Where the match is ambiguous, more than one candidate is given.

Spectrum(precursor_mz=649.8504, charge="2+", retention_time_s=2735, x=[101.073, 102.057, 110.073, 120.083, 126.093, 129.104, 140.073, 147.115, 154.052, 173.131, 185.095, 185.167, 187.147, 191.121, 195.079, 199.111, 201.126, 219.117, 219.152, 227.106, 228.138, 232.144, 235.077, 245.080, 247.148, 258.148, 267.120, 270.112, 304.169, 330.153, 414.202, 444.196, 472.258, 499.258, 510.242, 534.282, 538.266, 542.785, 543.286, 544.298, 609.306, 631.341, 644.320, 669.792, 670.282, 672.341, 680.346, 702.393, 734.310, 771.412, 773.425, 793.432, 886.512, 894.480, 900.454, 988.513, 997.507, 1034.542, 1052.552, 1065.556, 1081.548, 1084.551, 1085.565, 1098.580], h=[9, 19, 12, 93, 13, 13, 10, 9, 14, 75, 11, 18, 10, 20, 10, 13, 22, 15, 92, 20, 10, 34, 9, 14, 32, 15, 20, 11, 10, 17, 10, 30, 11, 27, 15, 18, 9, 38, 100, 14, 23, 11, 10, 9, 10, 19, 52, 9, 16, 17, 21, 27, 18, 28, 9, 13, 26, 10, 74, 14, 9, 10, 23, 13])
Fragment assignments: y2 at 232.144 | y4 at 510.242 | y5 at 609.306 | y6 at 680.346 | y7 at 793.432 | y8 at 894.480 | y10 at 1052.552 | b2 at 247.148 | b3 at 304.169 | y10-H2O at 1034.542 | a2 at 219.152 | VGT internal at 258.148 | immonium F at 120.083
Best match: FVGTTIAVYDGR (confident, 99%)
Precursor mass error: +15.1 ppm | Explained intensity: 36% | Backbone bonds with an ion: 8 of 11 | Protein: Small ribosomal subunit protein uS19 (rpsS, A0A1D2LH67) | Organism: Brochothrix thermosphacta | Observed mass: 1297.686 Da

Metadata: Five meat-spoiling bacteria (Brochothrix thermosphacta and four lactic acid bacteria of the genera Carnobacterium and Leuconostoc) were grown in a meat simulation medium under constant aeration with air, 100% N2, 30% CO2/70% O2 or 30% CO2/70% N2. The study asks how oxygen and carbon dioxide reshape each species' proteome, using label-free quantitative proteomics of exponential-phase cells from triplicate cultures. Recorded for this sample: material: bacterial cells; medium: meat simulation medium; time: exponential growth phase. Digestion enzyme: trypsin. Instrument used: Q Exactive HF-X. Fragmentation used: HCD.